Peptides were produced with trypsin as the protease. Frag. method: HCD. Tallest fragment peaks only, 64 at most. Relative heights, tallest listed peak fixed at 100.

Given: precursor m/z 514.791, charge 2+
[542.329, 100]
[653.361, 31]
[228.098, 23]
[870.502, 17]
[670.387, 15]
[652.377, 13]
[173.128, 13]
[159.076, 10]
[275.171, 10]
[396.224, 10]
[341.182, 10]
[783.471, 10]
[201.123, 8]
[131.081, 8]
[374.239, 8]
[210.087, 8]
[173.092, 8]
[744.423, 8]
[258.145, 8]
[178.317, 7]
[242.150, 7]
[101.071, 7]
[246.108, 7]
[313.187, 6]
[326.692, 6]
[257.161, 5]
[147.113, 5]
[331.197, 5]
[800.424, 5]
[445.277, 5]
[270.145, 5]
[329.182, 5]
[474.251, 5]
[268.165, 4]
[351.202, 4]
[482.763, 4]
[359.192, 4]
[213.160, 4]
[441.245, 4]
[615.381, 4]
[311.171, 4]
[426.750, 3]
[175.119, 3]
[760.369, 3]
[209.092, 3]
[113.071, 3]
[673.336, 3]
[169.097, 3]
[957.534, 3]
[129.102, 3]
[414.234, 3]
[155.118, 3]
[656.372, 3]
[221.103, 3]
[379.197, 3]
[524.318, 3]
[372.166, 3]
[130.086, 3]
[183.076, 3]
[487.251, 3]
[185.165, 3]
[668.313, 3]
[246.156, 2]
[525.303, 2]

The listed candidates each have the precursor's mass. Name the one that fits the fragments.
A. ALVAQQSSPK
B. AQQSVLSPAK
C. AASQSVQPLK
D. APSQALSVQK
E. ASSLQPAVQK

The answer is ASSLQPAVQK, option E.

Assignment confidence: 0.99
Annotation: 147.113 [y1+], 275.171 [y2+], 374.239 [y3+], 445.277 [y4+], 542.329 [y5+], 670.387 [y6+], 783.471 [y7+], 870.502 [y8+], 957.534 [y9+], 159.076 [b2+], 246.108 [b3+], 359.192 [b4+], 487.251 [b5+], 129.102 [y1-H2O+], 130.086 [y1-NH3+], 257.161 [y2-H2O+], 258.145 [y2-NH3+], 525.303 [y5-NH3+], 653.361 [y6-NH3+], 426.750 [y8-H2O++], 228.098 [b3-H2O+], 341.182 [b4-H2O+], 131.081 [a2+], 331.197 [a4+], 169.097 [internal-PA], 173.128 [internal-SL-CO], 201.123 [internal-SL], 242.150 [internal-LQ], 268.165 [internal-PAV], 311.171 [internal-SLQ-H2O], 329.182 [internal-SLQ], 396.224 [internal-QPAV], 101.071 [Imm-Q]